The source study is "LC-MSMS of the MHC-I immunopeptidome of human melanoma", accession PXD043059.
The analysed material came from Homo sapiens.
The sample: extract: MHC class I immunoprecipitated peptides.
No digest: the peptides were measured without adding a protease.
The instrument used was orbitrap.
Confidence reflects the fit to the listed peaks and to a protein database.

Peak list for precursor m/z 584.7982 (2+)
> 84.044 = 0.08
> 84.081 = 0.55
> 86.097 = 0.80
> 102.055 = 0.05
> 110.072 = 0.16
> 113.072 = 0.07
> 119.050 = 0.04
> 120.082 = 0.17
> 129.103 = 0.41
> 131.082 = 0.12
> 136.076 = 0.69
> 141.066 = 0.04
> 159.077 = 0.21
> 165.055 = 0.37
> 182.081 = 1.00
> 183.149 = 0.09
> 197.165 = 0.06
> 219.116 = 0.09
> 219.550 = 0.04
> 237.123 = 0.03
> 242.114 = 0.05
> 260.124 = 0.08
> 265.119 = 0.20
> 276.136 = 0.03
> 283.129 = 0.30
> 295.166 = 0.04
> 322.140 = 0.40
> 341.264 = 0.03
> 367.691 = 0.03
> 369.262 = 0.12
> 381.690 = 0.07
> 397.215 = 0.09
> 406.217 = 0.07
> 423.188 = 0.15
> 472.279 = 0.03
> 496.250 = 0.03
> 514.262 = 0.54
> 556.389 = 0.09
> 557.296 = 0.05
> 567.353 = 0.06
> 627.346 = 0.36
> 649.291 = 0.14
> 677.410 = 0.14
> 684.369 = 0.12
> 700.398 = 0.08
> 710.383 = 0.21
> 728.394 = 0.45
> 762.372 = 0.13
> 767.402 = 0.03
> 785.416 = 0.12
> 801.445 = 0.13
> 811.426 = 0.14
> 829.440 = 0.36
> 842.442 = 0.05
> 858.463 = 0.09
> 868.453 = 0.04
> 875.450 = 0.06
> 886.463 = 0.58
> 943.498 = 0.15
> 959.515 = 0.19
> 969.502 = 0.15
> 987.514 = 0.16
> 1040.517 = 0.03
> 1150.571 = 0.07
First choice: TIELRDTGTY [0.80]; else TIERLDTGTY [0.10]
Fragment assignments under the best match: 182.081 = y1, 86.097 = Imm-L/I, 136.076 = Imm-Y, 886.463 = b8, 514.262 = ELRD internal, 728.394 = b6, 322.140 = y3-H2O, 829.440 = b7, 283.129 = y2, 710.383 = b6-H2O, 159.077 = TG internal, 265.119 = y2-H2O, 959.515 = a9, 987.514 = b9, 969.502 = b9-H2O, 423.188 = y4-H2O, 811.426 = b7-H2O, 801.445 = a7, 131.082 = TG-CO internal, 858.463 = a8, 700.398 = a6, 84.044 = Imm-E-H2O, 260.124 = TGT internal, 406.217 = b7-H2O++, 242.114 = TGT-H2O internal, 102.055 = Imm-E, 141.066 = TG-H2O internal, 868.453 = b8-H2O